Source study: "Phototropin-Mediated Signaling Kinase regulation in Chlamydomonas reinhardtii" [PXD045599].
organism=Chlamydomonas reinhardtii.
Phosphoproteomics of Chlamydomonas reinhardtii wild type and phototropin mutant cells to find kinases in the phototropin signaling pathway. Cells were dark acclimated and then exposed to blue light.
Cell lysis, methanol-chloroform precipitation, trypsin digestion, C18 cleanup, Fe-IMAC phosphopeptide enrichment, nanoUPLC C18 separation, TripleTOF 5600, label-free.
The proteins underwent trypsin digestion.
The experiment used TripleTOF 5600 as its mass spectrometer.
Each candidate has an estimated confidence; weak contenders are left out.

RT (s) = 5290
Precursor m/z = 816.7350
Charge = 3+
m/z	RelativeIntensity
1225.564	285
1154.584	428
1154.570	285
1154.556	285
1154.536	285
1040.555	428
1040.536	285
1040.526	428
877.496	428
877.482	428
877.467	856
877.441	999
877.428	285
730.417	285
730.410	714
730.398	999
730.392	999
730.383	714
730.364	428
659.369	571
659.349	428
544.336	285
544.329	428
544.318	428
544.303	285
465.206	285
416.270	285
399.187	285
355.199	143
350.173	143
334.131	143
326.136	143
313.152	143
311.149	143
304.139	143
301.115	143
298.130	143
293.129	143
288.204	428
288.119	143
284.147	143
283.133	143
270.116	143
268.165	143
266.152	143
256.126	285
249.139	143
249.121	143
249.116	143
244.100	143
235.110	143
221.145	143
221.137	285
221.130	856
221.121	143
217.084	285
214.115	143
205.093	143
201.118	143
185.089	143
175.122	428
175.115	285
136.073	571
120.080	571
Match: TFTDVTTAVATDANYFADQQLR
Probability correct: 99%
Molecular formula: C107H162N28O38
Monoisotopic mass: 2447.1605 Da
Matched intensity: 33%
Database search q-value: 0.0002
Observed mass: 2447.183 Da
Residues whose order the peaks leave open: T1-F2, V5-A13
Fragment ions: 175.12: y1, 288.20: y2, 544.32: y4, 659.35: y5, 730.38: y6, 877.44: y7, 1040.53: y8, 1154.56: y9, 249.12: b2, 350.17: b3, 465.21: b4, 221.13: a2, 288.12: int(ATD), 301.12: int(DAN), 120.08: F immonium, 136.07: Y immonium